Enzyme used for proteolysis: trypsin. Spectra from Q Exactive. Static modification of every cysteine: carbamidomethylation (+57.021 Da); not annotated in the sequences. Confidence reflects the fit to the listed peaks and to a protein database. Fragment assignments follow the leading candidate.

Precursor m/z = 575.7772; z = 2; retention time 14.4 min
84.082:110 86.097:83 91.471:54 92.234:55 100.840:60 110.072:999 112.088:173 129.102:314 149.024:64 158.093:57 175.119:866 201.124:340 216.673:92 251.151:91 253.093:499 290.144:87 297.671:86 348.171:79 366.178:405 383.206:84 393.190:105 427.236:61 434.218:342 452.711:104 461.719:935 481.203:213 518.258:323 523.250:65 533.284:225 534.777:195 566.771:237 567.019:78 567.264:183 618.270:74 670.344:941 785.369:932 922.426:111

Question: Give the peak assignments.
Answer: 175.119 = y1 +R; 434.218 = y3 +MQ; 533.284 = y4 +V; 670.344 = y5 +H; 785.369 = y6 +D; 393.190 = y6^2; 922.426 = y7 +H; 461.719 = y7^2; 518.258 = y8^2 +L; 366.178 = b3 +DLH; 481.203 = b4 +D; 618.270 = b5 +H; 158.093 = y1-17; 452.711 = y7-18^2; 348.171 = b3-18; 201.124 = a2; 566.771 = precursor-18^2; 567.264 = precursor-17^2; 251.151 = internal LH; 253.093 = internal HD; 86.097 = Imm-L/I; 110.072 = Imm-H; 112.088 = Imm-R-17

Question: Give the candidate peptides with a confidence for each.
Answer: DLHDHVMQR (99%)